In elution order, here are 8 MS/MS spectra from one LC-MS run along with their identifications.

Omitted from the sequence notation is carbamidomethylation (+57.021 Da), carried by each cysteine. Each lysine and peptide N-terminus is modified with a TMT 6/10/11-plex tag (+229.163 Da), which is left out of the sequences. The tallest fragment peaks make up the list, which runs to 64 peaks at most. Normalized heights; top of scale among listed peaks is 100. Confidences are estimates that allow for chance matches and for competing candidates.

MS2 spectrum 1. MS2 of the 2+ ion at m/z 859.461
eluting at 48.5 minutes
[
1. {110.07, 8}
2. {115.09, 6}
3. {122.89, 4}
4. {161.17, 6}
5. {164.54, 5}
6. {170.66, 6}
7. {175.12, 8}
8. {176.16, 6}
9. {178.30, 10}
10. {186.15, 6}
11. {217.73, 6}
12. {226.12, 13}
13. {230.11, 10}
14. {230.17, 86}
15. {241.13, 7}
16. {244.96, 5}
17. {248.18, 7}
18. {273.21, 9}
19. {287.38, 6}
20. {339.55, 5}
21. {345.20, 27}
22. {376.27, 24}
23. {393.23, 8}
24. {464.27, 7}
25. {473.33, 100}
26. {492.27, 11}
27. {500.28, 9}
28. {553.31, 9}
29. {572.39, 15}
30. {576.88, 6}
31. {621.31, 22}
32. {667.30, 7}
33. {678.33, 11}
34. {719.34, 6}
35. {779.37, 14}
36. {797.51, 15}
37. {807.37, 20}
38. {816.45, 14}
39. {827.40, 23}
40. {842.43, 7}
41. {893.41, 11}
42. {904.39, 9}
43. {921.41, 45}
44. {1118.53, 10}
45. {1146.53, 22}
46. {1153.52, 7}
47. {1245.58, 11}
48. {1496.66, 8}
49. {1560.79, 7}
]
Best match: DFEGENPQVPK
Confidence: 99%
Molecular formula: C71[13C]8H122N16[15N]2O24
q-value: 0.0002
Precursor neutral mass: 1716.907 Da
Order not shown by the fragments: P7-Q8
Fragment annotation:
* 226.12 = internal PQ
* 230.17 = tag ion
* 345.20 = b1+
* 376.27 = y1+
* 464.27 = a2+
* 473.33 = y2+
* 492.27 = b2+
* 572.39 = y3+
* 621.31 = b3+
* 678.33 = b4+
* 779.37 = a5+
* 797.51 = y5+
* 807.37 = b5+
* 893.41 = a6+
* 904.39 = b6-NH3+
* 921.41 = b6+
* 1118.53 = a8+
* 1146.53 = b8+
* 1245.58 = b9+

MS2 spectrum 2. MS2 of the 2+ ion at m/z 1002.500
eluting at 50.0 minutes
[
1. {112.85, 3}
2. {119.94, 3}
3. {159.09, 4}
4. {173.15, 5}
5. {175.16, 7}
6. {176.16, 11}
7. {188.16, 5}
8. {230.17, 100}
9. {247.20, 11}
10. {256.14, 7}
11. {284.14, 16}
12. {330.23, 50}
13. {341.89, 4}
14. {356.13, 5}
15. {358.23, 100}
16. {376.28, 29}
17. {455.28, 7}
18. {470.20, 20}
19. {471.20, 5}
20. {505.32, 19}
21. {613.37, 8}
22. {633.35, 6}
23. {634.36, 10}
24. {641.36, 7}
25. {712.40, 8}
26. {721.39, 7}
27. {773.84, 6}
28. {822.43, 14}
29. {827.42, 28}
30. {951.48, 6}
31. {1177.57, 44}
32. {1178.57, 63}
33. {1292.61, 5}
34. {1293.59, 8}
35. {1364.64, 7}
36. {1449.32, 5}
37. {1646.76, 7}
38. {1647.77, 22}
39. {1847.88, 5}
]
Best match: QPWADPEETSEEK
Confidence: 99%
Molecular formula: C82[13C]8H136N18[15N]2O31
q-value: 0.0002
Precursor neutral mass: 2002.985 Da
Order not shown by the fragments: P6-E7
Fragment annotation:
* 159.09 = immonium W
* 230.17 = tag ion
* 256.14 = internal PW-CO
* 284.14 = internal PW
* 330.23 = a1+
* 358.23 = b1+
* 376.28 = y1+
* 455.28 = b2+
* 470.20 = internal PWAD
* 505.32 = y2+
* 613.37 = a3+
* 634.36 = y3+
* 641.36 = b3+
* 712.40 = b4+
* 721.39 = y4+
* 822.43 = y5+
* 827.42 = b5+
* 951.48 = y6+
* 1177.57 = y8+
* 1178.57 = y8+ isotope
* 1292.61 = y9+
* 1646.76 = y12+

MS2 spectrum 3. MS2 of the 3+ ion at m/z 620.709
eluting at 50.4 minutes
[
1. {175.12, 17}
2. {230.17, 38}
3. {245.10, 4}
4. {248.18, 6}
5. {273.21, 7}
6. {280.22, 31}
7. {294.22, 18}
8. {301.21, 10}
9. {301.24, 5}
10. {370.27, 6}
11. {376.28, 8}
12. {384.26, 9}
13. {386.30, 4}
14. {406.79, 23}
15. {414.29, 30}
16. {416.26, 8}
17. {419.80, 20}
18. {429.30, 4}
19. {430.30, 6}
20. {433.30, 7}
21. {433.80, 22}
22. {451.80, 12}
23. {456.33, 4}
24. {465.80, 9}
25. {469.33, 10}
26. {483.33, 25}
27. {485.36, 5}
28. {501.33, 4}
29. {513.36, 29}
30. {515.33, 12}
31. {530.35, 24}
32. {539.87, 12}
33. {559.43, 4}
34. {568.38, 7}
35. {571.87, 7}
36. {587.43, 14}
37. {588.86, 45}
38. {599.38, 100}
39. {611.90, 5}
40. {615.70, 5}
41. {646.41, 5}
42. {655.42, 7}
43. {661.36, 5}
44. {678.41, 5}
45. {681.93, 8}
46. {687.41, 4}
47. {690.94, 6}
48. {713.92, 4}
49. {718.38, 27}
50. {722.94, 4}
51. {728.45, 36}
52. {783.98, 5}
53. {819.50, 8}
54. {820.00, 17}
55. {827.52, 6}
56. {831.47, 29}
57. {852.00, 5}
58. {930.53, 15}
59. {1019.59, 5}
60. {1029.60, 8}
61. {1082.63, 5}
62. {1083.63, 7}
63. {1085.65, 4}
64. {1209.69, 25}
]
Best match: KPM(ox)VVLGSSALQR
Confidence: 99%
Molecular formula: C76[13C]8H148N20[15N]2O22S
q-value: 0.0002
Precursor neutral mass: 1859.105 Da
Order not shown by the fragments: P2-M3, L11-Q12
Fragment annotation:
* 175.12 = y1+
* 230.17 = tag ion
* 294.22 = b1++
* 416.26 = y3+
* 465.80 = b4++
* 515.33 = b5++
* 559.43 = a1+
* 571.87 = b6++
* 587.43 = b1+
* 599.38 = precursor-CH4SO+++
* 661.36 = y6+
* 678.41 = b9-H2O++
* 687.41 = b9++
* 713.92 = b10-H2O++
* 718.38 = y7+
* 722.94 = b10++
* 831.47 = y8+
* 930.53 = y9+
* 1029.60 = y10+
* 1209.69 = y12-CH4SO+

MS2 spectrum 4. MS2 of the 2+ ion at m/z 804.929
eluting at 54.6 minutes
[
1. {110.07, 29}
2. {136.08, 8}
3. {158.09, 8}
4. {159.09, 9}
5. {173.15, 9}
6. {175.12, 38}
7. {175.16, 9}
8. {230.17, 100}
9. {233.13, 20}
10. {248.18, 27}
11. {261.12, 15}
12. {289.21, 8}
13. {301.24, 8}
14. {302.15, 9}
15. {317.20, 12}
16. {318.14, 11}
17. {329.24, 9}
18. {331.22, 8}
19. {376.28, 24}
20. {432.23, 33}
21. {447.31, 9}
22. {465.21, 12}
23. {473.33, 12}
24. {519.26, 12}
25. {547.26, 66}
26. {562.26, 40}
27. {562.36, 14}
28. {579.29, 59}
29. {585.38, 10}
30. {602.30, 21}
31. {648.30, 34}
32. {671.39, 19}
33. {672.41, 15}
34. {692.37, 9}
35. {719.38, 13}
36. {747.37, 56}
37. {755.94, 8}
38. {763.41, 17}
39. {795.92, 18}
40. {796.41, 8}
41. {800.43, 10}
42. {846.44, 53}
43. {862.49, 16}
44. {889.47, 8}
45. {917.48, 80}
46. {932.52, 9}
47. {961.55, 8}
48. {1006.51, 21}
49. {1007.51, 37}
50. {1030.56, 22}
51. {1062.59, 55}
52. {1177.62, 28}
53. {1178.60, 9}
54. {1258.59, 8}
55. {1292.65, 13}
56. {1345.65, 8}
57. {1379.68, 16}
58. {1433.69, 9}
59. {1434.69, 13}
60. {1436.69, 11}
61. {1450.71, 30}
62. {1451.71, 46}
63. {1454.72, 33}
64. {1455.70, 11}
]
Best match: SDDTVVAIPYGSR
Confidence: 90%
Molecular formula: C67[13C]4H114N17[15N]O24
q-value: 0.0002
Precursor neutral mass: 1607.843 Da
Order not shown by the fragments: P9-S12
Fragment annotation:
* 136.08 = immonium Y
* 158.09 = y1-NH3+
* 175.12 = y1+
* 230.17 = tag ion
* 233.13 = internal PY-CO
* 261.12 = internal PY
* 289.21 = a1+
* 302.15 = y3-NH3+
* 317.20 = b1+
* 318.14 = internal PYG
* 432.23 = b2+
* 465.21 = y4-NH3+
* 519.26 = a3+
* 547.26 = b3+
* 562.26 = y5-NH3+
* 579.29 = y5+
* 648.30 = b4+
* 692.37 = y6+
* 719.38 = a5+
* 747.37 = b5+
* 763.41 = y7+
* 795.92 = precursor-H2O++
* 796.41 = precursor-NH3++
* 846.44 = b6+
* 917.48 = b7+
* 961.55 = y9+
* 1030.56 = b8+
* 1062.59 = y10+
* 1177.62 = y11+
* 1292.65 = y12+

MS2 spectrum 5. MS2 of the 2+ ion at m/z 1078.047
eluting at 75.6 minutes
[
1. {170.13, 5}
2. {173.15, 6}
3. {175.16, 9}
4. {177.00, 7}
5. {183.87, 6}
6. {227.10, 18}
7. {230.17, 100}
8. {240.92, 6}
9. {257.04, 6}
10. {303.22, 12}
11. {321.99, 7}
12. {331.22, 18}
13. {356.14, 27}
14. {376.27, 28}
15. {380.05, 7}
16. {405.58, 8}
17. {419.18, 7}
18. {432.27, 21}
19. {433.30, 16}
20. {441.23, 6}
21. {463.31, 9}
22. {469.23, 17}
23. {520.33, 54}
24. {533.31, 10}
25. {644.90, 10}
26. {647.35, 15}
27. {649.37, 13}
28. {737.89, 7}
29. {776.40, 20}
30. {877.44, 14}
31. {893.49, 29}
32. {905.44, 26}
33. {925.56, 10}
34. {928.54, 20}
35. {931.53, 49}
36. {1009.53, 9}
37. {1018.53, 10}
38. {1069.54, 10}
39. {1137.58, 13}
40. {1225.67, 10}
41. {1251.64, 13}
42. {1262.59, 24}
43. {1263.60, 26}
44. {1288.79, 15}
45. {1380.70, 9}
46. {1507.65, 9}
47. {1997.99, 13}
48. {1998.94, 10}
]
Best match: TTTNEELEDMLESGK
Confidence: 99%
Molecular formula: C84[13C]8H153N19[15N]2O35S
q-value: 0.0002
Precursor neutral mass: 2154.079 Da
Order not shown by the fragments: E8-D9, M10-L11
Fragment annotation:
* 230.17 = tag ion
* 303.22 = a1+
* 331.22 = b1+
* 376.27 = y1+
* 432.27 = b2+
* 433.30 = y2+
* 520.33 = y3+
* 533.31 = b3+
* 647.35 = b4+
* 649.37 = y4+
* 776.40 = b5+
* 877.44 = a6+
* 893.49 = y6+
* 905.44 = b6+
* 1018.53 = b7+
* 1069.54 = precursor-NH3++
* 1262.59 = b9+
* 1263.60 = b9+ isotope

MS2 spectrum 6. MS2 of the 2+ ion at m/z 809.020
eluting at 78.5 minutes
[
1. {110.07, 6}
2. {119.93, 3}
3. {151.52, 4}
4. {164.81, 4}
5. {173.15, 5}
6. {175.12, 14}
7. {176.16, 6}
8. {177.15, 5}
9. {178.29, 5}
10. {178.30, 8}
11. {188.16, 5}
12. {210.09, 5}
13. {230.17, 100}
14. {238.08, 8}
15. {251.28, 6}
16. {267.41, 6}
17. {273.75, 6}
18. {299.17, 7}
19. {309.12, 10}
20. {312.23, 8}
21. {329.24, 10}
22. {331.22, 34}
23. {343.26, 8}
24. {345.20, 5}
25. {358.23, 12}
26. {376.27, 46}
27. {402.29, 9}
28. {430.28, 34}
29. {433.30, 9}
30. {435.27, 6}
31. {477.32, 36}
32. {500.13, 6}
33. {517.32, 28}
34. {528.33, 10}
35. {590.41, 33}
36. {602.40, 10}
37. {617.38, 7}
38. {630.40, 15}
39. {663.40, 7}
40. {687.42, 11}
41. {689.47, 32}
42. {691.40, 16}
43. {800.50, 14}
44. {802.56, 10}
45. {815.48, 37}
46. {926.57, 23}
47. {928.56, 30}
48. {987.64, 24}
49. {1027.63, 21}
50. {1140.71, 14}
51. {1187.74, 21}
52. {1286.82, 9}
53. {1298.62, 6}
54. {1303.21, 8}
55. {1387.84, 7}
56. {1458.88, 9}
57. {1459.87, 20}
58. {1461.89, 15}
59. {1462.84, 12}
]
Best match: TVSLGQIVITK
Confidence: 99%
Molecular formula: C68[13C]8H135N15[15N]2O20
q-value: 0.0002
Precursor neutral mass: 1616.025 Da
Order not shown by the fragments: none
Fragment annotation:
* 230.17 = tag ion
* 299.17 = internal LGQ
* 331.22 = b1+
* 376.27 = y1+
* 402.29 = a2+
* 430.28 = b2+
* 477.32 = y2+
* 517.32 = b3+
* 590.41 = y3+
* 630.40 = b4+
* 687.42 = b5+
* 689.47 = y4+
* 800.50 = precursor-NH3++
* 802.56 = y5+
* 815.48 = b6+
* 928.56 = b7+
* 987.64 = y7+
* 1027.63 = b8+
* 1140.71 = b9+
* 1187.74 = y9+
* 1286.82 = y10+

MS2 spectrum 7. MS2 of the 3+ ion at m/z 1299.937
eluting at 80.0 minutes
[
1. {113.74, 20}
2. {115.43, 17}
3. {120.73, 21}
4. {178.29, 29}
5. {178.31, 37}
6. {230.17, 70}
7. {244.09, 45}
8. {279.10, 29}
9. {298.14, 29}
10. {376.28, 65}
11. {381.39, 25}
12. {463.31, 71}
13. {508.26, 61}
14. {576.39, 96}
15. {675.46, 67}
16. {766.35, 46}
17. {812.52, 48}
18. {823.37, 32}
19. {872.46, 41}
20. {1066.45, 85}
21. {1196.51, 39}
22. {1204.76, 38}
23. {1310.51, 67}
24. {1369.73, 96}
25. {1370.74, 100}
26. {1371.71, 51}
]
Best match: YDEEGGGEEDQDYDLSQLQQPEAMEHVLSK
Confidence: 90%
Molecular formula: C160[13C]8H255N39[15N]2O63S
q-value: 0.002
Precursor neutral mass: 3896.789 Da
Order not shown by the fragments: Y1-D2, G6-E8, E9-D10, Q11-Q20, P21-E25
Fragment annotation:
* 230.17 = tag ion
* 244.09 = internal DQ
* 279.10 = internal DY
* 298.14 = internal PEA
* 376.28 = y1+
* 463.31 = y2+
* 508.26 = b2+
* 576.39 = y3+
* 675.46 = y4+
* 766.35 = b4+
* 812.52 = y5+
* 823.37 = b5+
* 1066.45 = b8+
* 1310.51 = b10+
* 1369.73 = y10+
* 1370.74 = y10+ isotope

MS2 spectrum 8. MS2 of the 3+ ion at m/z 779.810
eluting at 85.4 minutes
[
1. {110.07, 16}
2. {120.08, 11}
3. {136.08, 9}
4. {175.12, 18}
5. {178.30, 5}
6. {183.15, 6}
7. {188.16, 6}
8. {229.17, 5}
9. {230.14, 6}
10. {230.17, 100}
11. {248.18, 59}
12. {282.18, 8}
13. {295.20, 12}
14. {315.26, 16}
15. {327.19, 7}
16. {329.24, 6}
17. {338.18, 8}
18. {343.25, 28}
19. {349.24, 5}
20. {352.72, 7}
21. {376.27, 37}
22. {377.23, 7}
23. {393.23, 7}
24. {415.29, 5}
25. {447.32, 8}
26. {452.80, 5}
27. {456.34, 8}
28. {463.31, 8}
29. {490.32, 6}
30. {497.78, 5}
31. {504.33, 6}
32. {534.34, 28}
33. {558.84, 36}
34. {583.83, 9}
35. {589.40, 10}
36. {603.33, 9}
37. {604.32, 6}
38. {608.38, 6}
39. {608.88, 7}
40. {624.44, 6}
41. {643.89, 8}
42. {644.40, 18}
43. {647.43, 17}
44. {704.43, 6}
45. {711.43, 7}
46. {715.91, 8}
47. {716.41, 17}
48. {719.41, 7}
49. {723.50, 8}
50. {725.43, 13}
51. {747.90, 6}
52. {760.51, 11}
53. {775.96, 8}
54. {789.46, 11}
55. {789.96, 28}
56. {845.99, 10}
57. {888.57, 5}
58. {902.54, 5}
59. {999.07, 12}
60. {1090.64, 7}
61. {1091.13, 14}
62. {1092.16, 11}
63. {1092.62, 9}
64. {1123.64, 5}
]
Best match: FIGKPDVAYQLISAK
Confidence: 99%
Molecular formula: C102[13C]12H184N21[15N]3O27
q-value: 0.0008
Precursor neutral mass: 2336.408 Da
Order not shown by the fragments: G3-K4, P5-D6
Fragment annotation:
* 120.08 = immonium F
* 136.08 = immonium Y
* 230.17 = tag ion
* 349.24 = a1+
* 376.27 = y1+
* 377.23 = b1+
* 447.32 = y2+
* 452.80 = b4++
* 490.32 = b2+
* 534.34 = y3+
* 558.84 = b6++
* 608.38 = b7++
* 608.88 = b7++ isotope
* 643.89 = b8++
* 647.43 = y4+
* 725.43 = b9++
* 760.51 = y5+
* 789.46 = b10++
* 845.99 = b11++
* 888.57 = y6+
* 902.54 = b12++

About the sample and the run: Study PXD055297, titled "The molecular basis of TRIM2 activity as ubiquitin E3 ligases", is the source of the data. The study's record names Homo sapiens and Mus musculus. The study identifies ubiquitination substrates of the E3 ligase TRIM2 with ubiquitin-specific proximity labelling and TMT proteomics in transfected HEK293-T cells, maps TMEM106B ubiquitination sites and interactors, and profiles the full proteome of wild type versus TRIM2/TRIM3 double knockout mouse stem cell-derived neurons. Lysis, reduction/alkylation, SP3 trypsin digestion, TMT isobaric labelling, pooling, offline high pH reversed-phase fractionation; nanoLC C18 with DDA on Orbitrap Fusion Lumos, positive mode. Sample details: method: TMT isobaric labelling, high pH reversed-phase fractionation, nanoLC-MS/MS DDA; fraction: fraction 7. The proteins underwent trypsin digestion. Peptides were fragmented with HCD.